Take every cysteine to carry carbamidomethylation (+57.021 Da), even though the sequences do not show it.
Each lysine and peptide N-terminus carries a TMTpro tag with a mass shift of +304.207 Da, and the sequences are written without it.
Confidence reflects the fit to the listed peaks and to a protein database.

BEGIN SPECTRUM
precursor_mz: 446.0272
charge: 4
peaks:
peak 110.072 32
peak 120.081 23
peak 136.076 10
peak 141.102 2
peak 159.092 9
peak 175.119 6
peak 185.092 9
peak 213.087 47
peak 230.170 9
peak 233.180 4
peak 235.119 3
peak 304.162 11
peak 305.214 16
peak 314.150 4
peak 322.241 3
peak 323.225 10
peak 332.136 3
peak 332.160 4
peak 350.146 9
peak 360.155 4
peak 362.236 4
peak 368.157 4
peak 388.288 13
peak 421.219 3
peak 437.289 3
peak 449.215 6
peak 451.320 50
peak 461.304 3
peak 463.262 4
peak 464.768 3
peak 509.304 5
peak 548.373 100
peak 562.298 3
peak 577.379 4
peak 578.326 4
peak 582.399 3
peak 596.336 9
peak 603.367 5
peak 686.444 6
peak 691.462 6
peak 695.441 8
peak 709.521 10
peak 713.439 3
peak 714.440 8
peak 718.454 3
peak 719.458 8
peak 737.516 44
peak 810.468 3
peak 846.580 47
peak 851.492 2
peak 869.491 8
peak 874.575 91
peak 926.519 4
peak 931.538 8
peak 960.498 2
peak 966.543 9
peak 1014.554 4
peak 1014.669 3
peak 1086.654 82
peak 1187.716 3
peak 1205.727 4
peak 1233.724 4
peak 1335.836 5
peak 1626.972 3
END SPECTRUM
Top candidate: KHPDFPK (prob. 99%)
Precursor error: -1.1 ppm | Matched intensity: 71% | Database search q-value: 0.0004 | Species: Python bivittatus | Precursor neutral mass: 1780.080 Da
Peak identities:
110.072	immonium H
120.081	immonium F
185.092	internal PD-CO
213.087	internal PD
235.119	internal HP
305.214	whole tag
350.146	internal HPD
360.155	internal PDF
451.320	y1
548.373	y2
695.441	y3
709.521	a1
737.516	b1
810.468	y4
846.580	a2
874.575	b2
1086.654	b4
1205.727	a5
1233.724	b5

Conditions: The biological source of the sample is Python bivittatus. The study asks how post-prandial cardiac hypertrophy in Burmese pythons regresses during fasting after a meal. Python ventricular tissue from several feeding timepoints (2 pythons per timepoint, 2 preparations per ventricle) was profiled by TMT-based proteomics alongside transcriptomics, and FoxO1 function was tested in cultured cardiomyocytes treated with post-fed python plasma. Cleaved with trypsin. MS/MS acquired on Q Exactive HF-X. Processing: isotope clusters collapsed and converted to charge 1; other peaks left as measured.